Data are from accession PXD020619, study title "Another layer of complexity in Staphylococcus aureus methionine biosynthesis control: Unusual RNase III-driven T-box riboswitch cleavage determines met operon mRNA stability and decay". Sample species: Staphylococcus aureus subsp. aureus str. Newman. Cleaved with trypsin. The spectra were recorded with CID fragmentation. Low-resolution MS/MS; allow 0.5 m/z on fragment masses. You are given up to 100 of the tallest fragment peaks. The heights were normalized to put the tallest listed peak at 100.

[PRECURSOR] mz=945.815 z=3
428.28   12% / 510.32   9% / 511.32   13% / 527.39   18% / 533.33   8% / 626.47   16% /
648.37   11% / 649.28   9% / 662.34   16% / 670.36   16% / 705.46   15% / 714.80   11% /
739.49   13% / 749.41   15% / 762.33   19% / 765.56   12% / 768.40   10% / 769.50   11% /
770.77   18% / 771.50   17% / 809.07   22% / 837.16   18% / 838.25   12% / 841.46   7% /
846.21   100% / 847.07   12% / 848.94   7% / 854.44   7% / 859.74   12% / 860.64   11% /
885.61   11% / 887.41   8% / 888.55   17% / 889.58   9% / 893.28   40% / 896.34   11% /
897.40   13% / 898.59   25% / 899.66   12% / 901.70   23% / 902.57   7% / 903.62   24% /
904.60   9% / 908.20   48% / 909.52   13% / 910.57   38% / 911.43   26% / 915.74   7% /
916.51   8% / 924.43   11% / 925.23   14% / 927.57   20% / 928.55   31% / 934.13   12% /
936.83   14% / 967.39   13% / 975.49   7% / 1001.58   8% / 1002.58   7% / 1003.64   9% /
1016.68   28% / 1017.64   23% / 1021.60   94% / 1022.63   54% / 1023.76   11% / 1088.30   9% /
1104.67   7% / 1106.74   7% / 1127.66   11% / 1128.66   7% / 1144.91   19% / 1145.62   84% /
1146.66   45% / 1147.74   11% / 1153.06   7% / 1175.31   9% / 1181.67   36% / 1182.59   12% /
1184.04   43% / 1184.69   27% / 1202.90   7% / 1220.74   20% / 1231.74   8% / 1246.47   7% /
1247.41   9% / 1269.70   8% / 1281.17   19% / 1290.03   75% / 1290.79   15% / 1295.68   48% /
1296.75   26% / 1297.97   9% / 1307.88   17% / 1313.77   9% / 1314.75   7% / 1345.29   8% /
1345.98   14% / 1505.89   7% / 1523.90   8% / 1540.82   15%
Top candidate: [Carbamidomethyl]-SLSSDDKIIEPANINC[Carbamidomethyl]PGQIVVSGHK - 65%
Neutral mass: 2834.423 Da
Matched peaks: 428.28 y4; 527.39 y5; 626.47 y6; 739.49 y7; 924.43 y9; 1021.60 y10; 511.32 y10²⁺; 1181.67 y11; 1295.68 y12; 846.21 y16²⁺; 910.57 y17²⁺; 967.39 y18²⁺; 1202.90 y22²⁺; 1246.47 y23²⁺; 1290.03 y24²⁺; 662.34 b6; 903.62 b8; 1016.68 b9; 1145.62 b10; 1313.77 b12; 1540.82 b14; 908.20 b16²⁺; 1345.29 b25²⁺; 510.32 y5-NH3; 1003.64 y10-H2O; 1505.89 y14-NH3; 1523.90 b14-NH3; 648.37 y12²⁺ or b12-H2O²⁺; 904.60 b8 isotope; 1022.63 y10 isotope; 1146.66 b10 isotope; 1182.59 y11 isotope; 1296.75 y12 isotope; 1314.75 b12 isotope